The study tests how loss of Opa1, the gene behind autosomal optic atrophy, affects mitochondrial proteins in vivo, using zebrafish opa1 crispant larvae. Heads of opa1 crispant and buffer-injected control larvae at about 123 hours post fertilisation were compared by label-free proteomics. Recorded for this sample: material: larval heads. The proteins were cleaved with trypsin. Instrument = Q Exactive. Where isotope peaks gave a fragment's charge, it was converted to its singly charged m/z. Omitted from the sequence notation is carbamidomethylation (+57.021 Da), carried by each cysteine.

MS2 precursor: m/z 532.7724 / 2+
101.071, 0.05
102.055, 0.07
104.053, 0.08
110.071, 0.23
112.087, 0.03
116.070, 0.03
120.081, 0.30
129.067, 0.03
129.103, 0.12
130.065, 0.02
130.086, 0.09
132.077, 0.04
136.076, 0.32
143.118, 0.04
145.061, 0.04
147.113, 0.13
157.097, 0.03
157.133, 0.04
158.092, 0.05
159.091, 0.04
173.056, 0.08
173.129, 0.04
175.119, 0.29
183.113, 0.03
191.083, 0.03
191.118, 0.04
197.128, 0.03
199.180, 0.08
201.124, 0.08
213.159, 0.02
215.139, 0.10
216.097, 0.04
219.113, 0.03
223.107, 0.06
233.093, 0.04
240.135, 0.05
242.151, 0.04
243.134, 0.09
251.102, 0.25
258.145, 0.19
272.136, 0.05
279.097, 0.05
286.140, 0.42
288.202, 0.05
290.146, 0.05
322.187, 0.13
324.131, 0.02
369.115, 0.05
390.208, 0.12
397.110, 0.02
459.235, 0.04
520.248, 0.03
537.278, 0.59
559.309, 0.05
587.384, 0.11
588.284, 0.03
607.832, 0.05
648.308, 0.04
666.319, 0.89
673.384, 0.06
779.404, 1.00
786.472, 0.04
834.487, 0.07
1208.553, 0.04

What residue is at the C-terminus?
That is arginine (R).

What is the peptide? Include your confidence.
DGIIEFTNR
Confidence in the match: 99%
Alternatives: none

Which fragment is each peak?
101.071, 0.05 [?]
102.055, 0.07 [imm(E)]
104.053, 0.08 [?]
110.071, 0.23 [?]
112.087, 0.03 [imm(R-NH3)]
116.070, 0.03 [?]
120.081, 0.30 [imm(F)]
129.067, 0.03 [?]
129.103, 0.12 [?]
130.065, 0.02 [?]
130.086, 0.09 [?]
132.077, 0.04 [?]
136.076, 0.32 [?]
143.118, 0.04 [?]
145.061, 0.04 [a(2)]
147.113, 0.13 [?]
157.097, 0.03 [?]
157.133, 0.04 [?]
158.092, 0.05 [y(1)-NH3]
159.091, 0.04 [?]
173.056, 0.08 [b(2)]
173.129, 0.04 [?]
175.119, 0.29 [y(1)]
183.113, 0.03 [?]
191.083, 0.03 [?]
191.118, 0.04 [?]
197.128, 0.03 [?]
199.180, 0.08 [?]
201.124, 0.08 [?]
213.159, 0.02 [?]
215.139, 0.10 [int(IE-CO)]
216.097, 0.04 [int(TN)]
219.113, 0.03 [?]
223.107, 0.06 [?]
233.093, 0.04 [?]
240.135, 0.05 [?]
242.151, 0.04 [?]
243.134, 0.09 [int(IE)]
251.102, 0.25 [?]
258.145, 0.19 [a(3)]
272.136, 0.05 [y(2)-NH3]
279.097, 0.05 [?]
286.140, 0.42 [b(3)]
288.202, 0.05 [?]
290.146, 0.05 [?]
322.187, 0.13 [?]
324.131, 0.02 [?]
369.115, 0.05 [?]
390.208, 0.12 [y(3)]
397.110, 0.02 [?]
459.235, 0.04 [?]
520.248, 0.03 [y(4)-NH3]
537.278, 0.59 [y(4)]
559.309, 0.05 [?]
587.384, 0.11 [?]
588.284, 0.03 [?]
607.832, 0.05 [?]
648.308, 0.04 [y(5)-H2O]
666.319, 0.89 [y(5)]
673.384, 0.06 [?]
779.404, 1.00 [y(6)]
786.472, 0.04 [?]
834.487, 0.07 [?]
1208.553, 0.04 [?]

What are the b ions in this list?
b2 and b3.

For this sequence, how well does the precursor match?
Compared with the calculated m/z (532.7722), the error amounts to +0.4 ppm.

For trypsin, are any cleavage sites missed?
There are none.